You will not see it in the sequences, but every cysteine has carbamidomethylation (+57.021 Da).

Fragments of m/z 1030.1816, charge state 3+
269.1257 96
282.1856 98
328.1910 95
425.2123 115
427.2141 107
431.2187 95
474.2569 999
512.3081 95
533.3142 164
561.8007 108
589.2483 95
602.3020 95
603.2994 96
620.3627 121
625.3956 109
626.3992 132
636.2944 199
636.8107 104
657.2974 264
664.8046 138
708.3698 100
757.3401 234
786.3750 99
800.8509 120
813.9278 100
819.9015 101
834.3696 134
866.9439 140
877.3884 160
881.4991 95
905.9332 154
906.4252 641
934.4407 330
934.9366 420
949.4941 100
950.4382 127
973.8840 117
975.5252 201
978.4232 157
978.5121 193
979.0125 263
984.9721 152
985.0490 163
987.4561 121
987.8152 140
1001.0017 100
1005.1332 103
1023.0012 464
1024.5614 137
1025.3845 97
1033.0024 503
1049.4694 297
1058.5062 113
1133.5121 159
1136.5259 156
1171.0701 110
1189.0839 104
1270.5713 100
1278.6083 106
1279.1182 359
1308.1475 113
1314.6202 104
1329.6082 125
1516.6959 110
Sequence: unidentified
Observed mass: 3087.523 Da

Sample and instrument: The sample analysed here came from Adineta vaga. Experimental condition: material: whole animal soluble protein extract. Digestion enzyme: trypsin. The measurements were made on timsTOF Pro.